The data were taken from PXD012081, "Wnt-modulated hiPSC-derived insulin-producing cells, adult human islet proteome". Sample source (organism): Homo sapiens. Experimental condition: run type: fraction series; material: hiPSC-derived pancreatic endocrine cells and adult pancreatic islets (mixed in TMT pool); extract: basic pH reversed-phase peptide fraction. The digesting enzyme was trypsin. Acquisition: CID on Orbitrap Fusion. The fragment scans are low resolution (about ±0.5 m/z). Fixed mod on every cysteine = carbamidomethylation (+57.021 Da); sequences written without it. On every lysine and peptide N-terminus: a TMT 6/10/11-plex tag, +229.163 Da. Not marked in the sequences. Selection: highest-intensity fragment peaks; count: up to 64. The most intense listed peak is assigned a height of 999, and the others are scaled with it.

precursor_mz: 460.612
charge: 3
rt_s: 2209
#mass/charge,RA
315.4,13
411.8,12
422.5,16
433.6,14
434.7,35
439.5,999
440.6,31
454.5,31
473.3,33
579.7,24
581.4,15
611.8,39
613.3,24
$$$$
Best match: IM[Oxidation]FNRPK (0.90)
Modified residues: oxidation on M2; Monoisotopic mass: 1378.8161 Da; Protein match: Enoyl-CoA delta isomerase 2 (ECI2, O75521); Position in protein: 153-159; Observed mass: 1378.814 Da; Residues whose order the peaks leave open: I1-R5, P6-K7
Ions assigned: 473.3 -> y2